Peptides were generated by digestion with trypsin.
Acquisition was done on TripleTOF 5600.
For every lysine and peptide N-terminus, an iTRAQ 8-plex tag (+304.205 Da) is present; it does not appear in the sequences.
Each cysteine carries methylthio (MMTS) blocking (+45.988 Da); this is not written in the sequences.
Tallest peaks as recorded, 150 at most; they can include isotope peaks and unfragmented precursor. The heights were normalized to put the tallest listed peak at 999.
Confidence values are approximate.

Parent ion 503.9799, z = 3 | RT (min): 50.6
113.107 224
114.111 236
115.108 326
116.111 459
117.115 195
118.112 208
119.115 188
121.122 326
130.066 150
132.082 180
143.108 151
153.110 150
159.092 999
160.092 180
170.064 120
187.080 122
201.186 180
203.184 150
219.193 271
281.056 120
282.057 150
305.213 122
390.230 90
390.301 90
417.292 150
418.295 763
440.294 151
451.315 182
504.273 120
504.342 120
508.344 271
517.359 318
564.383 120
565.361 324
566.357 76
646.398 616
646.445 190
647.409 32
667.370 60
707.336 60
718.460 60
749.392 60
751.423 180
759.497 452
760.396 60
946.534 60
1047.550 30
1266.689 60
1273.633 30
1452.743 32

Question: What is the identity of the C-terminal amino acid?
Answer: Lysine, K.

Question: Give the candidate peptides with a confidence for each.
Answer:
#1 LVELWGGK: 0.99

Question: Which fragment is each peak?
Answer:
m/z 113.107: tag reporter
m/z 114.111: tag reporter
m/z 115.108: tag reporter
m/z 116.111: tag reporter
m/z 117.115: tag reporter
m/z 118.112: tag reporter
m/z 119.115: tag reporter
m/z 121.122: tag reporter
m/z 159.092: immonium W
m/z 305.213: whole tag
m/z 390.301: a1
m/z 418.295: b1
m/z 451.315: y1
m/z 508.344: y2
m/z 517.359: b2
m/z 565.361: y3
m/z 646.398: b3
m/z 751.423: y4
m/z 759.497: b4

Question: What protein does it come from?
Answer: Exportin-T (XPOT, O43592), residues 852 to 859.